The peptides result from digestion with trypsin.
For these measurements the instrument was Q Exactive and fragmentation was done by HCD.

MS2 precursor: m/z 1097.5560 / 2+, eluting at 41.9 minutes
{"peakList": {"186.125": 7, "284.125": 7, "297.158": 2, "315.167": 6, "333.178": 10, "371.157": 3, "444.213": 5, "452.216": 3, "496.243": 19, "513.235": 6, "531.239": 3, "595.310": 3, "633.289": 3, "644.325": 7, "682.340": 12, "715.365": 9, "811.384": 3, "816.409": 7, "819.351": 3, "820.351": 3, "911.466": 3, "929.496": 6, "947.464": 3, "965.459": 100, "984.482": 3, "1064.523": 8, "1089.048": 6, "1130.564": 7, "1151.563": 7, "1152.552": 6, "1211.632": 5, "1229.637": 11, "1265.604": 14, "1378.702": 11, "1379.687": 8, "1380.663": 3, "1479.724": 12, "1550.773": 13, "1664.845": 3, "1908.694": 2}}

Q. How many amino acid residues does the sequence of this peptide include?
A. 21 residues long.

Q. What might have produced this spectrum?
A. GKEESLATLNSVPGESVYGEK
Estimated confidence: near certain
Lower-ranked matches: nothing close

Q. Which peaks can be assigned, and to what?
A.
965.459	y9
496.243	y4
1265.604	y12
1550.773	y15
1479.724	y14
682.340	y6
1229.637	b12
1378.702	y13
333.178	y3
715.365	b7
1064.523	y10
644.325	b6
1130.564	b11
816.409	b8
186.125	b2
1151.563	y11
284.125	internal PGE
513.235	b5-H2O
315.167	b3
929.496	b9
1089.048	parent-NH3^2
444.213	b4
1211.632	b12-H2O
371.157	internal PGES
595.310	y5
811.384	y7
633.289	internal PGESVY
947.464	y9-H2O
531.239	b5
297.158	b3-H2O

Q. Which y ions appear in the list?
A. y3, y4, y5, y6, y7, y9, y10, y11, y12, y13, y14 and y15.

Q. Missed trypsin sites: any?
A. 1 altogether: after K2.

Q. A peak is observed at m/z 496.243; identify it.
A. The peak at m/z 496.243 comes from y4, that is, the last 4 residues (YGEK), charge 1+.